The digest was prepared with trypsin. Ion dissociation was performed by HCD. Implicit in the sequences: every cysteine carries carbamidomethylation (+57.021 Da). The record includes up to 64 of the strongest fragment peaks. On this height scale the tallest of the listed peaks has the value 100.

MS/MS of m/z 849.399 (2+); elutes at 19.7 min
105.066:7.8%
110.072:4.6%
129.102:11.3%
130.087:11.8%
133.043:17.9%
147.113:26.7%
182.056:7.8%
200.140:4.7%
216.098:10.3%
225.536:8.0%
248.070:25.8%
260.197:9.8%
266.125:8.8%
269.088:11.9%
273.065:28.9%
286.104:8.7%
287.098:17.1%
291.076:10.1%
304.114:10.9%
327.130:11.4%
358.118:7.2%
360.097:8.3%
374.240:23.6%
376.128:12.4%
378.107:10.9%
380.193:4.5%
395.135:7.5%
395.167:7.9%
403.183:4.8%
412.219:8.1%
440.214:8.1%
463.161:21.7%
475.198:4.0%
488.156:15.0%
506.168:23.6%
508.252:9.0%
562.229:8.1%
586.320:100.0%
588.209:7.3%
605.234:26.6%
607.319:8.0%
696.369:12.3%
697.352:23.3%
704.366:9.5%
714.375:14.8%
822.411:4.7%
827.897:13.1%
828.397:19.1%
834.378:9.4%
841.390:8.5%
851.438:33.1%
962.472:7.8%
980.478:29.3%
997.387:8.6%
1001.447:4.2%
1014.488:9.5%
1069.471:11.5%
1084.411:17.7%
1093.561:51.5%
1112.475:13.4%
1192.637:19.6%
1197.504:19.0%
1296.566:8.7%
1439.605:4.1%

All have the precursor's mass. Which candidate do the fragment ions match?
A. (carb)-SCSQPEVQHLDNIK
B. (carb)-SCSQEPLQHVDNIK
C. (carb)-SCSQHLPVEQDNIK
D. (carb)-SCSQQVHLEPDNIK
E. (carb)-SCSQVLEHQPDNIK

Final answer: E, (carb)-SCSQVLEHQPDNIK. Count the b and y ions that match: 8 for A, 8 for B, 8 for C, 10 for D and 15 for E.

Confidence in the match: high, 90%
Annotated peaks:
| m/z | ion |
|---|---|
| 147.113 | y1 |
| 260.197 | y2 |
| 374.240 | y3 |
| 586.320 | y5 |
| 714.375 | y6 |
| 851.438 | y7 |
| 980.478 | y8 |
| 1093.561 | y9 |
| 1192.637 | y10 |
| 704.366 | y12++ |
| 291.076 | b2 |
| 378.107 | b3 |
| 506.168 | b4 |
| 605.234 | b5 |
| 1112.475 | b9 |
| 129.102 | y1-H2O |
| 130.087 | y1-NH3 |
| 696.369 | y6-H2O |
| 697.352 | y6-NH3 |
| 962.472 | y8-H2O |
| 273.065 | b2-H2O |
| 360.097 | b3-H2O |
| 488.156 | b4-H2O |
| 588.209 | b5-NH3 |
| 216.098 | internal SQ |
| 248.070 | internal CS |
| 266.125 | internal HQ |
| 327.130 | internal PDN |
| 358.118 | internal CSQ-H2O |
| 376.128 | internal CSQ |
| 380.193 | internal LEH |
| 395.167 | internal EHQ |
| 440.214 | internal PDNI |
| 475.198 | internal CSQV |
| 508.252 | internal LEHQ |
| 110.072 | imm(H) |
| 133.043 | imm(C(cam)) |